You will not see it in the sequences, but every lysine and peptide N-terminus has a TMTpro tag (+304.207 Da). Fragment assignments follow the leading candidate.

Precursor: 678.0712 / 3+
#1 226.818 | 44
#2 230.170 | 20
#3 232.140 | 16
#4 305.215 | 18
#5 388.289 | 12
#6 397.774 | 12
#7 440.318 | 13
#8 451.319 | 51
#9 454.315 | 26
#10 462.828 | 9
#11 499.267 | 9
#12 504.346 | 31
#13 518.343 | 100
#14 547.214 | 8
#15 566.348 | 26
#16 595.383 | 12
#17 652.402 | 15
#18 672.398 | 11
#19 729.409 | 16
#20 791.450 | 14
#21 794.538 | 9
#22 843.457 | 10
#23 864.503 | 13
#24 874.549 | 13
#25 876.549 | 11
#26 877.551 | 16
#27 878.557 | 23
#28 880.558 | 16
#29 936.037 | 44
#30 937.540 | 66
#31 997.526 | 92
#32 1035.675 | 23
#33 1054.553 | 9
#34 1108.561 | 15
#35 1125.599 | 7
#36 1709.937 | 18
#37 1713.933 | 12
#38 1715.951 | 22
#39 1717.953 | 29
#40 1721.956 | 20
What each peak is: 305.215 is tag ion, 397.774 is b(2) 2+, 451.319 is y(1), 454.315 is b(3) 2+, 499.267 is y(6) 2+, 518.343 is b(4) 2+, 547.214 is PGNYD internal, 566.348 is y(2), 595.383 is b(6) 2+, 652.402 is b(7) 2+, 672.398 is precursor-NH3 3+, 729.409 is y(3), 791.450 is b(9) 2+, 794.538 is b(2), 843.457 is y(4), 997.526 is y(6), 1035.675 is b(4), 1108.561 is y(7)-NH3
First choice: GKLQPGNYDK (confidence 0.99)
Mods: only the fixed ones | Elemental formula: C73[13C]21H153N17[15N]6O25 | Calculated monoisotopic mass: 2031.1935 Da | Mass error: -0.8 ppm | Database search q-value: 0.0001 | Residues whose order the peaks leave open: G1-K2, P5-G6

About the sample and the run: The protease used was trypsin. Note that the instrument was Orbitrap Fusion Lumos.